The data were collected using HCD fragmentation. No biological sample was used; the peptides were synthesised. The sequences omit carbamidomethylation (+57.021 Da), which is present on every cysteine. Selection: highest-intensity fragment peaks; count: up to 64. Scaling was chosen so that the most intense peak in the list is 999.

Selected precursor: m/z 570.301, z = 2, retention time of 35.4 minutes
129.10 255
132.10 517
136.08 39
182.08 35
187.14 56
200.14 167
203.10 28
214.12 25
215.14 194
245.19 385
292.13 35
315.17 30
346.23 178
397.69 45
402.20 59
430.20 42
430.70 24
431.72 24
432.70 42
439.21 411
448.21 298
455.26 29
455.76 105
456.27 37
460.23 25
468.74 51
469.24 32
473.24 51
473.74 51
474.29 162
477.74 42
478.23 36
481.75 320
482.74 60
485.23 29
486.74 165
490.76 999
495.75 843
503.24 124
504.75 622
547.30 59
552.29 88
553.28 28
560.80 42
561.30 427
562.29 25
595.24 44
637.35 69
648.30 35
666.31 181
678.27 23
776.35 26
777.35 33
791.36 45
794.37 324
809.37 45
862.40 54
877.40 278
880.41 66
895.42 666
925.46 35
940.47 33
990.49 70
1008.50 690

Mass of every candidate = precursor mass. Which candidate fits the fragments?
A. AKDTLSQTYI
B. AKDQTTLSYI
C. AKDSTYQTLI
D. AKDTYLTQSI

C

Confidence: very strong, 99%
Matched peaks: 132.10 y1 | 136.08 Imm-Y | 187.14 internal TL-CO | 200.14 b2 | 215.14 internal TL | 245.19 y2 | 292.13 internal YQ | 315.17 b3 | 346.23 y3 | 397.69 b7^2 | 402.20 b4 | 439.21 b8-H2O^2 | 448.21 b8^2 | 474.29 y4 | 485.23 b5-H2O | 495.75 b9-H2O^2 | 503.24 b5 | 504.75 b9^2 | 561.30 precursor-H2O^2 | 637.35 y5 | 648.30 b6-H2O | 666.31 b6 | 776.35 b7-H2O | 777.35 b7-NH3 | 794.37 b7 | 877.40 b8-H2O | 895.42 b8 | 940.47 y8 | 990.49 b9-H2O | 1008.50 b9